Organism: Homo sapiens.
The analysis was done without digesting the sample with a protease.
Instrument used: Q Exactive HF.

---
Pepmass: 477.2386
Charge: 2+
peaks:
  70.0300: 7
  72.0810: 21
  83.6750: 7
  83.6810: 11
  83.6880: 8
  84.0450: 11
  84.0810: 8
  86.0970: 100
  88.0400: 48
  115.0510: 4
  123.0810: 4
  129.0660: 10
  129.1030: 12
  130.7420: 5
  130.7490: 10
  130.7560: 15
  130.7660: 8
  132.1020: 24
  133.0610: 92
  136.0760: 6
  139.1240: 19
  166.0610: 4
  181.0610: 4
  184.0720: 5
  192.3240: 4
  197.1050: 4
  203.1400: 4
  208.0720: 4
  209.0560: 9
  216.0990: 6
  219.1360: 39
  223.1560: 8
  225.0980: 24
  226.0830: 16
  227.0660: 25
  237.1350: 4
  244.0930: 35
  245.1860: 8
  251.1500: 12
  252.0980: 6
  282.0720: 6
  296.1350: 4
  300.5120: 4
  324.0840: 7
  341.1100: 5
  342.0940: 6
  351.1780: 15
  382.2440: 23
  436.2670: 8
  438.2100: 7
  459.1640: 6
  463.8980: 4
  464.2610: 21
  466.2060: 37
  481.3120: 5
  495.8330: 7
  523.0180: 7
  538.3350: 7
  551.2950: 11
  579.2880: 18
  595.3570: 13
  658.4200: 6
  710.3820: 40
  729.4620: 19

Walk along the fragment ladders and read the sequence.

Charge 2+ and m/z 477.2386 put the neutral mass of the precursor at 952.463 Da.

Stepping through the y ions from the C-terminus, beginning from water plus a proton (19.018):
y1 132.1020: +113.0842 = L/I
y2 245.1860: +113.0840 = L/I
y3 382.2440: +137.0580 = H
y4 481.3120: +99.0680 = V
y5 538.3350: +57.0230 = G
y6 595.3570: +57.0220 = G
y7 710.3820: +115.0250 = D
Going from the last y ion to the whole peptide (MH+): 243.09 = maybe D + Q, or E + N, or G + W; order not shown

Result: <243.09>DGGVHLL, incomplete where a mass is shown. Mass does not tell L from I, so L stands for either.

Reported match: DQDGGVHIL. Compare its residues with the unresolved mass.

243.09 Da is DQ, whose residues add up to 243.086.
The peptide's calculated mass is 952.461 Da.

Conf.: 99%
Explained peaks:
132.1020	y1
245.1860	y2
382.2440	y3
481.3120	y4
538.3350	y5
595.3570	y6
710.3820	y7
244.0930	b2
226.0830	b2-18
227.0660	b2-17
341.1100	b3-18
342.0940	b3-17
88.0400	a1
216.0990	a2
115.0510	int GG
223.1560	int HI-28
237.1350	int VH
251.1500	int HI
351.1780	int GGVH
72.0810	immonium V
84.0450	immonium Q-17
86.0970	immonium L/I